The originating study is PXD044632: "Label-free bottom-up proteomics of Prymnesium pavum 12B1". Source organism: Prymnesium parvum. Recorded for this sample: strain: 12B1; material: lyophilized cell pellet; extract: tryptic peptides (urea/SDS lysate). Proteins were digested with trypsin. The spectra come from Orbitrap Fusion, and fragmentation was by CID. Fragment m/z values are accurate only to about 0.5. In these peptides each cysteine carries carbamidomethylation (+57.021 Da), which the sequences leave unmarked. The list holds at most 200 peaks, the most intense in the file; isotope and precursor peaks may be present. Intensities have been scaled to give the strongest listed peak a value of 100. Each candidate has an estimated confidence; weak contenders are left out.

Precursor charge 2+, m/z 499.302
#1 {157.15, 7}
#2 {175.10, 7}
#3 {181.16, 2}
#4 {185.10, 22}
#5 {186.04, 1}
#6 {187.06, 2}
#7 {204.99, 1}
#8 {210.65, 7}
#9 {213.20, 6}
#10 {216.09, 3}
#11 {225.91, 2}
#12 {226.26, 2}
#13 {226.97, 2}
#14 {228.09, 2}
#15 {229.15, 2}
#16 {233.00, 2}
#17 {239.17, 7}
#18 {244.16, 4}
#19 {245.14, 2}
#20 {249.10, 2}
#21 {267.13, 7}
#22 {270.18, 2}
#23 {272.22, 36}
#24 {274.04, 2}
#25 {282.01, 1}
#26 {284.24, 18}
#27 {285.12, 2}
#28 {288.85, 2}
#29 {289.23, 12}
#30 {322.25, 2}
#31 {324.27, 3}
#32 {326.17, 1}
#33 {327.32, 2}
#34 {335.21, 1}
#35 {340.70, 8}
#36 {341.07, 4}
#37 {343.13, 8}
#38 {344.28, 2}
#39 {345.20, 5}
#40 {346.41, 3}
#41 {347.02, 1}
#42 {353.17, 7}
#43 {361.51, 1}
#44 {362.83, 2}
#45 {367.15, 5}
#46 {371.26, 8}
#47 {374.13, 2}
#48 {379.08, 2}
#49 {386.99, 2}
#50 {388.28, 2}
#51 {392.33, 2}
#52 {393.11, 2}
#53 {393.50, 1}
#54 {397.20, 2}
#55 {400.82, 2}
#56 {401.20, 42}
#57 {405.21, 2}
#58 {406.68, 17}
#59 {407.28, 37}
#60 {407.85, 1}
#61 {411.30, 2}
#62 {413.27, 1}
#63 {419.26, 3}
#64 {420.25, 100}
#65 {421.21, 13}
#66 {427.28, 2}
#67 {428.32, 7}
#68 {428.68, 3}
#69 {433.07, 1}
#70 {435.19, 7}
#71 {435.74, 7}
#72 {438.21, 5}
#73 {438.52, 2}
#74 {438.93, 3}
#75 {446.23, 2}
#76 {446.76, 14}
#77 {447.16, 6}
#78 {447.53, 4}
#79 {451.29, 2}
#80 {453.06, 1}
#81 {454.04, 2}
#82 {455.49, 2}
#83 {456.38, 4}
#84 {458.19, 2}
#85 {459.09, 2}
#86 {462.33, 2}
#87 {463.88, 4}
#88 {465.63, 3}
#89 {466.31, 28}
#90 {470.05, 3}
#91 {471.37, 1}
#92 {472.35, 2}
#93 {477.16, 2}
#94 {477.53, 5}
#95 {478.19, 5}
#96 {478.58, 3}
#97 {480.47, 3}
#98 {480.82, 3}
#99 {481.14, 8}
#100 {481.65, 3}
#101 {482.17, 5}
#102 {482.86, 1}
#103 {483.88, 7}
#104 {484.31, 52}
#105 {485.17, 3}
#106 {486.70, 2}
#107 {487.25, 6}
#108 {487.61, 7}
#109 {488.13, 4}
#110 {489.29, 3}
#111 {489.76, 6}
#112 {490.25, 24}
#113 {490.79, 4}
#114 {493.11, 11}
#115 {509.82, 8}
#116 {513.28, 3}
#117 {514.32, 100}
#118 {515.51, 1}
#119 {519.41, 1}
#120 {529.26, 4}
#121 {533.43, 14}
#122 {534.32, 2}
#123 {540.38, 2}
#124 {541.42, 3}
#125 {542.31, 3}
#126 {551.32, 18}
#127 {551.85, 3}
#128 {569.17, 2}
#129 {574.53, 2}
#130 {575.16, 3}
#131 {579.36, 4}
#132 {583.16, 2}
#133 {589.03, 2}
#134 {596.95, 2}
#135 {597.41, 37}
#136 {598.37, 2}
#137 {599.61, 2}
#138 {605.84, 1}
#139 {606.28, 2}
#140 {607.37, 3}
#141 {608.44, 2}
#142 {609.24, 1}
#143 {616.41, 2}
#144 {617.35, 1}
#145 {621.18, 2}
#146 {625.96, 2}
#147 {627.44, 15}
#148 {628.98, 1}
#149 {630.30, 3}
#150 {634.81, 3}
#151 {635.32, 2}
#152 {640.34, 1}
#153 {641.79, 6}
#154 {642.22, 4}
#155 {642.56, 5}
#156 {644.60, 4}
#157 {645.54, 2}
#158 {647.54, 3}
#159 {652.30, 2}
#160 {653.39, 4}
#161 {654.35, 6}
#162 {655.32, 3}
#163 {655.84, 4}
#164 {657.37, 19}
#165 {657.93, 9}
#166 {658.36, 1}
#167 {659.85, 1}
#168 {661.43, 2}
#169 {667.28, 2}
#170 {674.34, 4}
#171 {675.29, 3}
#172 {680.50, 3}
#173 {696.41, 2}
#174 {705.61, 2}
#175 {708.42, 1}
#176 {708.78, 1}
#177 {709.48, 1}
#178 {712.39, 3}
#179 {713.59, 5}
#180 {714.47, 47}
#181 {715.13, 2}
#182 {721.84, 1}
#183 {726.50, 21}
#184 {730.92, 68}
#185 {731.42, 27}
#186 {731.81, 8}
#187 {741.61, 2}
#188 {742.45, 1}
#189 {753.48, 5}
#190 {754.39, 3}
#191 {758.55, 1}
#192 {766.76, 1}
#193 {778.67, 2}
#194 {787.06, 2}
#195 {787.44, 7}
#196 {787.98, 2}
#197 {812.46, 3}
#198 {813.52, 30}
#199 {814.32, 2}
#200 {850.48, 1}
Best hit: ALVSLIEPR, 99%
Formula: C45H80N12O13 | Taxon: Prymnesium parvum | Observed mass: 996.589 Da | Order taken from the database: A1-L2
Assigned peaks: 175.10: y1; 185.10: b2; 272.22: y2; 284.24: b3; 371.26: b4; 401.20: y3; 407.28: y7(2+); 466.31: b5-H2O; 484.31: b5; 485.17: b5 13C; 490.25: precursor-H2O(2+); 514.32: y4; 515.51: y4 13C; 597.41: b6; 598.37: b6 13C; 627.44: y5; 714.47: y6; 726.50: b7; 813.52: y7; 814.32: y7 13C